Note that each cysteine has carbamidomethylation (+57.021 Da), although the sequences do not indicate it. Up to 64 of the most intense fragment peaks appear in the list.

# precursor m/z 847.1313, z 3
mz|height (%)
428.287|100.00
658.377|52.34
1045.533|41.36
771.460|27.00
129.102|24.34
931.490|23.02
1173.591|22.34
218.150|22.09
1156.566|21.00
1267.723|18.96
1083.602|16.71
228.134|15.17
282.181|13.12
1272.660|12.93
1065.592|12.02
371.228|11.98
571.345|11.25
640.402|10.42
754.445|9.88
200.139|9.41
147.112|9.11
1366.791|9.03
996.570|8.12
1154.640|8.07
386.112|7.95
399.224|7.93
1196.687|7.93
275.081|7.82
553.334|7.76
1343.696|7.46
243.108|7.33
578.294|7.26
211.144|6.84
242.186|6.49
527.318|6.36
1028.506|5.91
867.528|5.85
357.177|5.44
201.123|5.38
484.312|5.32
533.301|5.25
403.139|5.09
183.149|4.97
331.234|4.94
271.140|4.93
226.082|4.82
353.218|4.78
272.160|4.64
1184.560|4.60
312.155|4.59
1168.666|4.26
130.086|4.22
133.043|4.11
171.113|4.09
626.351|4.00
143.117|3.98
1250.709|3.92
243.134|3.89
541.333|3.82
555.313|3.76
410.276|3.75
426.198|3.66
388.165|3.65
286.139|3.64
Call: IKEIGVNLESLAVQNCISE(+14.02)PLAK - 90%
PTMs: methylation on E19
Chemical formula: C111H191N29O36S
Calculated mass: 2538.3727 Da
Intensity explained: 92%
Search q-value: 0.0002
Order not fixed by the main ion series: I1-K2
Assigned peaks: 147.112 = y1; 218.150 = y2; 331.234 = y3; 428.287 = y4; 571.345 = y5; 658.377 = y6; 771.460 = y7; 931.490 = y8; 1045.533 = y9; 1173.591 = y10; 1272.660 = y11; 1343.696 = y12; 242.186 = b2; 371.228 = b3; 484.312 = b4; 541.333 = b5; 640.402 = b6; 754.445 = b7; 867.528 = b8; 996.570 = b9; 1083.602 = b10; 1196.687 = b11; 1267.723 = b12; 1366.791 = b13; 129.102 = y1-H2O; 130.086 = y1-NH3; 200.139 = y2-H2O; 201.123 = y2-NH3; 410.276 = y4-H2O; 553.334 = y5-H2O; 1028.506 = y9-NH3; 1156.566 = y10-NH3; 578.294 = y10-H2O++; 353.218 = b3-H2O; 1065.592 = b10-H2O; 533.301 = b10-H2O++; 143.117 = int IG-CO; 171.113 = int IG; 183.149 = int PL-CO; 211.144 = int PL; 228.134 = int NL; 243.108 = int QN; 243.134 = int EI; 271.140 = int GVN; 272.160 = int SLA; 275.081 = int NC; 282.181 = int PLA; 357.177 = int NLE; 388.165 = int NCI; 399.224 = int EIGV; 403.139 = int QNC; 133.043 = immonium C(cam)

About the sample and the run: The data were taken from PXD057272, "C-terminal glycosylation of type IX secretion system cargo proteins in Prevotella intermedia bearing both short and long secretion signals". Species sampled: Prevotella intermedia ATCC 25611 = DSM 20706. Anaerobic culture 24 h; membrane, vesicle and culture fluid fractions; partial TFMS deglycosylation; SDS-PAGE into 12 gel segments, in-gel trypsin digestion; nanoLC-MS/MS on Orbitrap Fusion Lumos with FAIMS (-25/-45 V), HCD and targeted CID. Recorded for this sample: strain: ATCC 25611; medium: brain-heart infusion and tryptic soy broth with hemin, vitamin K and cysteine; time: 24 h growth. Protease used: trypsin. Instrument for these spectra: Orbitrap Fusion Lumos.